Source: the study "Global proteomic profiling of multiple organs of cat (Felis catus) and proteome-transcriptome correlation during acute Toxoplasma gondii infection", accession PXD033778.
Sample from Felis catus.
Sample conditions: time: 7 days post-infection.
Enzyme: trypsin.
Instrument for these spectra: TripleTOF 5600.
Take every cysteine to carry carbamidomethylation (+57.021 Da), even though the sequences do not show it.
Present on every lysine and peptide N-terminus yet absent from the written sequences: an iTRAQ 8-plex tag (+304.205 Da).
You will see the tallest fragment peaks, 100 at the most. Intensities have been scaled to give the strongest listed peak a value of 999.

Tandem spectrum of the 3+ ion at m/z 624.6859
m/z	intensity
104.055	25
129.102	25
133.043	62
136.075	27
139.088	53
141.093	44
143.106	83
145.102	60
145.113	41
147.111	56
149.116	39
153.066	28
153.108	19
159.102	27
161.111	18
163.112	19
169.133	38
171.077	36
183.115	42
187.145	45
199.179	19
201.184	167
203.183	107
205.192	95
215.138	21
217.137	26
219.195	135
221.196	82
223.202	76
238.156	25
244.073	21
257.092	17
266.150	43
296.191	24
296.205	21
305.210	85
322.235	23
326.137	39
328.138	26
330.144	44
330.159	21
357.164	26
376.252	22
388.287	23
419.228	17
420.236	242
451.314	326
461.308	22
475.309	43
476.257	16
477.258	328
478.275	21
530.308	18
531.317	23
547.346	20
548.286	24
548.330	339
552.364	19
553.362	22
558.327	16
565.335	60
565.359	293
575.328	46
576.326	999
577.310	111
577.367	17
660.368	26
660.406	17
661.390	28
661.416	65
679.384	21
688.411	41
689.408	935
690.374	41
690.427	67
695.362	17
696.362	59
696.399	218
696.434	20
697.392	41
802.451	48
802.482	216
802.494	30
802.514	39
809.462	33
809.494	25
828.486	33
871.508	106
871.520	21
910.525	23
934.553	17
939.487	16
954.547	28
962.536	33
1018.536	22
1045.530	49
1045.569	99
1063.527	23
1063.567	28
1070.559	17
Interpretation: DGVILCTLMNK [99%]
Elemental formula: C67[13C]14H142N20[15N]2O23S2; Calculated mass: 1871.0470 Da; Precursor mass error: -5.9 ppm; Cleavages seen: 10 of 10; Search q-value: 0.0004; Protein: Calponin (CNN2, A0ABI8A920); Position in protein: 75-85; Species: Felis catus; Observed mass: 1871.036 Da; Order not fixed by the main ion series: none
Peaks accounted for: imm. M 104.055, imm. C(cam) 133.043, internal-TL 215.138, tag ion 305.210, b1 420.236, y1 451.314, b2 477.258, y2-18 547.346, a3 548.330, y2 565.359, b3 576.326, a4 661.416, b4 689.408, y3 696.399, b5 802.494, y5 910.525, b7-18 1045.569, b7 1063.567, y6 1070.559